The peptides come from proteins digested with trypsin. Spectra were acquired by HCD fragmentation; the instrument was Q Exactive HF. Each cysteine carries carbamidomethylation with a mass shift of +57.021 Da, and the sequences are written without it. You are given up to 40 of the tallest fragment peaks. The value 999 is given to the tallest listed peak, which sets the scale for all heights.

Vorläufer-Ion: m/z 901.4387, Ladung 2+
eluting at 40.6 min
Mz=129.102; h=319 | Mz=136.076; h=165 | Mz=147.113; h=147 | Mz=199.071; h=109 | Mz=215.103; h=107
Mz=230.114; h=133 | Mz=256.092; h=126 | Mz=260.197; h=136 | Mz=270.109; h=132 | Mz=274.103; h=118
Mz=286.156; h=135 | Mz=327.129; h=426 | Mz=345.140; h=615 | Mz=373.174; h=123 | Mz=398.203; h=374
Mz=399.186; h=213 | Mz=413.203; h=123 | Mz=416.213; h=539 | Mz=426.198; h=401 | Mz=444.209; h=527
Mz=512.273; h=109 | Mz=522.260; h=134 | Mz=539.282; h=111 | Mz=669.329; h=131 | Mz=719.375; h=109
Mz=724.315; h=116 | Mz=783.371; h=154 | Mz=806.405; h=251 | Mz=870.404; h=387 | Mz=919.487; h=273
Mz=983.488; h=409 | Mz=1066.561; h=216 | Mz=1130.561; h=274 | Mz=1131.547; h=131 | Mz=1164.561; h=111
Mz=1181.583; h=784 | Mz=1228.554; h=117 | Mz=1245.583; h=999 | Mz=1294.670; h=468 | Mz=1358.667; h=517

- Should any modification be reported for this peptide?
  Yes. Present: deamidation on N7 and oxidation on M13.

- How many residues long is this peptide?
  Peptide length = 16 residues.

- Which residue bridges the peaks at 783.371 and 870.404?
  The residue matching the gap of 87.033 is serine (S), residue mass 87.032.

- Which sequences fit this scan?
  AGTDVIN(deam)FLSNFM(ox)DLK
Estimated confidence: 0.95

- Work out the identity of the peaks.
  129.102 y1-H2O, 147.113 y1, 215.103 int(DV), 230.114 b3, 256.092 int(GTD-H2O), 260.197 y2, 274.103 int(GTD), 327.129 b4-H2O, 345.140 b4, 373.174 int(GTDV), 416.213 a5, 426.198 b5-H2O, 444.209 b5, 522.260 y4, 539.282 b6-H2O, 669.329 y5, 719.375 y6-CH4SO, 783.371 y6, 806.405 y7-CH4SO, 870.404 y7, 919.487 y8-CH4SO, 983.488 y8, 1066.561 y9-CH4SO, 1130.561 y9, 1181.583 y10-CH4SO, 1228.554 y10-NH3, 1245.583 y10, 1294.670 y11-CH4SO, 1358.667 y11